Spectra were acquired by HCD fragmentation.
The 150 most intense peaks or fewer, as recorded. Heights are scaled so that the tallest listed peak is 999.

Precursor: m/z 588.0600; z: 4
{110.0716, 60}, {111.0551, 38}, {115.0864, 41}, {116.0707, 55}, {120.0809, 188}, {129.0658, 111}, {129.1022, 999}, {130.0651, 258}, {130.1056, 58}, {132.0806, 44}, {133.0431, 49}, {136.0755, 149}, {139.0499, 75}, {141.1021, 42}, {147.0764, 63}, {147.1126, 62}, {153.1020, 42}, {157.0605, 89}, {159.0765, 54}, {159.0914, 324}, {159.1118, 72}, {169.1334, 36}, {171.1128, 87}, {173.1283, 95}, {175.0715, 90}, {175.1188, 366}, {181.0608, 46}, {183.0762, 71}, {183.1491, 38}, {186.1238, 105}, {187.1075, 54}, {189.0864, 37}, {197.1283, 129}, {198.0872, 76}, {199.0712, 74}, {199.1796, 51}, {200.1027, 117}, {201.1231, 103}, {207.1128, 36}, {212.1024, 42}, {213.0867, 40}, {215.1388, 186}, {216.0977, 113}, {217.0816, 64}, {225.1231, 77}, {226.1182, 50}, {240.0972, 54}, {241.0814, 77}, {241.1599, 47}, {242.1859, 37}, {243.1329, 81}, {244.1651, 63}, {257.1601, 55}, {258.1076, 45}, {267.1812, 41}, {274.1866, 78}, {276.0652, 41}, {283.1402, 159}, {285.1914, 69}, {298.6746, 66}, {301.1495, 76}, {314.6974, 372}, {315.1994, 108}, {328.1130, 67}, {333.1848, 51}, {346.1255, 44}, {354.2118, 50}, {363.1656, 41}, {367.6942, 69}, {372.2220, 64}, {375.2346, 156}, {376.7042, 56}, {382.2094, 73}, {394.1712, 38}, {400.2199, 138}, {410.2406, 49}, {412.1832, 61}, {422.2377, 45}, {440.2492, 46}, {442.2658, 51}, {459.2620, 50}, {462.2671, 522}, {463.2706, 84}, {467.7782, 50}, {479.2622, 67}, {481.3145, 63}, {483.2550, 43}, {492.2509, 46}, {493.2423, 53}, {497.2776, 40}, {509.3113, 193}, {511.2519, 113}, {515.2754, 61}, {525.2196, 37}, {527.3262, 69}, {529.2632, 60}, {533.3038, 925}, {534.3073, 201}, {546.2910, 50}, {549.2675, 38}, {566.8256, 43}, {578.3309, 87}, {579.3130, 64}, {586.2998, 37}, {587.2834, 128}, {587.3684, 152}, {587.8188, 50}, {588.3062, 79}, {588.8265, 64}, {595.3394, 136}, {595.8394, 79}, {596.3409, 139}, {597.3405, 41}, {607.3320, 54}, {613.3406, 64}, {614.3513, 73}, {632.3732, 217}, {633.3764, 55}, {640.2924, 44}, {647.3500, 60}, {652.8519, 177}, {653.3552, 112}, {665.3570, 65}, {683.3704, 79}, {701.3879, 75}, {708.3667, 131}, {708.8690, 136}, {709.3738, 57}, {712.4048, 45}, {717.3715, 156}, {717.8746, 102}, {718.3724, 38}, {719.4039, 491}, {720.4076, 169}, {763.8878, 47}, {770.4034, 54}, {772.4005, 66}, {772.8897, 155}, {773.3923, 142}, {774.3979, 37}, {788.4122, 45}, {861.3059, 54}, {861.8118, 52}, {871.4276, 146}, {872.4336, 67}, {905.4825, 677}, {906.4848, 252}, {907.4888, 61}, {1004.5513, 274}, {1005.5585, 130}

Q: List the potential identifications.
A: ELKGVSSSQEN[Deamidated]GKVWSVASTVR - 90%

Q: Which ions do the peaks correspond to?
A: 147.0764 [internal SS-CO], 157.0605 [internal SS-H2O], 159.0765 [internal AS], 159.0914 [W immonium], 159.1118 [internal VS-CO], 171.1128 [internal VA], 173.1283 [internal TV-CO], 175.0715 [internal SS], 175.1188 [y1], 186.1238 [internal KG], 187.1075 [internal VS], 189.0864 [internal ST], 198.0872 [internal SQ-H2O], 201.1231 [internal TV], 215.1388 [a2], 216.0977 [internal SQ], 225.1231 [b2-H2O], 240.0972 [internal QE-H2O], 242.1859 [internal LK], 243.1329 [b2], 257.1601 [y2-NH3], 258.1076 [internal QE], 274.1866 [y2], 285.1914 [internal KGV], 298.6746 [b6-H2O 2+], 301.1495 [internal N[Deamidated]GK], 372.2220 [internal KGVS], 375.2346 [y3], 400.2199 [internal N[Deamidated]GKV], 410.2406 [b4-H2O], 462.2671 [y4], 463.2706 [y4 isotope], 509.3113 [b5-H2O], 533.3038 [y5], 534.3073 [y5 isotope], 566.8256 [y10 2+], 595.3394 [y11 2+], 595.8394 [y11 2+ isotope], 596.3409 [b6-H2O], 597.3405 [b6-H2O isotope], 614.3513 [b6], 632.3732 [y6], 633.3764 [y6 isotope], 652.8519 [y12 2+], 653.3552 [y12 2+ isotope], 683.3704 [b7-H2O], 701.3879 [b7], 708.3667 [y13-H2O 2+], 708.8690 [y13-H2O 2+ isotope], 709.3738 [y13-H2O 2+ 2nd isotope], 717.3715 [y13 2+], 717.8746 [y13 2+ isotope], 718.3724 [y13 2+ 2nd isotope], 719.4039 [y7], 720.4076 [y7 isotope], 770.4034 [b8-H2O], 772.4005 [y14-H2O 2+], 772.8897 [y14-NH3 2+], 773.3923 [y14-NH3 2+ isotope], 788.4122 [b8], 905.4825 [y8], 906.4848 [y8 isotope], 907.4888 [y8 2nd isotope], 1004.5513 [y9], 1005.5585 [y9 isotope]

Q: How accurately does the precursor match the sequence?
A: Calculated m/z 588.0566 implies an error of +5.8 ppm.

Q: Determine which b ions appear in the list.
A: b2, b6, b7 and b8.